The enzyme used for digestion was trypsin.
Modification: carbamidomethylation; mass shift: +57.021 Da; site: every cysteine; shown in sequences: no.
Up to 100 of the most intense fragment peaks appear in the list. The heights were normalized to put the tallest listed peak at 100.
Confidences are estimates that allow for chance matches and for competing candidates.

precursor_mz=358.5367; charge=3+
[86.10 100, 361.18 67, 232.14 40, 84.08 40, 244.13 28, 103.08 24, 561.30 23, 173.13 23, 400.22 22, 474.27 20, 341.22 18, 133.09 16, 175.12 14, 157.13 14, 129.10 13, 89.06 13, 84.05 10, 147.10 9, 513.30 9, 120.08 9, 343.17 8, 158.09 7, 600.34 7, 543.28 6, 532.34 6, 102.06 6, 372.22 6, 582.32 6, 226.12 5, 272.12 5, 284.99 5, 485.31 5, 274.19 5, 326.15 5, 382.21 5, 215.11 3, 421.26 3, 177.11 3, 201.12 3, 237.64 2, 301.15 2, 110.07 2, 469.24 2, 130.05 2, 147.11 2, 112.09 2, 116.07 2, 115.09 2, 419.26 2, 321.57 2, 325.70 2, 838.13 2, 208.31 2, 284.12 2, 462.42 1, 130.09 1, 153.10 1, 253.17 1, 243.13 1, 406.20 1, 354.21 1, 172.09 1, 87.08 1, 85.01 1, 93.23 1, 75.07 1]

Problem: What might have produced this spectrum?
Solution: KDGVLSLEGR
Est. probability: 99%
Could also be: none in contention

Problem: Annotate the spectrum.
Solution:
86.10: imm L/I
361.18: y3
232.14: y2
84.08: imm K-17
244.13: b2
561.30: y5
173.13: int(LS-28)
400.22: b4
474.27: y4
175.12: y1
84.05: imm E-18
513.30: b5
343.17: y3-18
158.09: y1-17
600.34: b6
543.28: y5-18
102.06: imm E
372.22: a4
582.32: b6-18
226.12: b2-18
272.12: int(DGV)
485.31: a5
382.21: b4-18
215.11: y2-17
201.12: int(LS)
237.64: y4^2
301.15: b3
112.09: imm R-17
284.12: b3-17
243.13: int(LE)
172.09: y3-18^2

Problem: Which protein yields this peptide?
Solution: Motility protein A (motA, P65410, Helicobacter pylori), residues 90 to 99.

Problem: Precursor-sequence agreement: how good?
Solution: Calc. m/z 358.5365, error +0.6 ppm.

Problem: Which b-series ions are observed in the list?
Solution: b2, b3, b4, b5 and b6.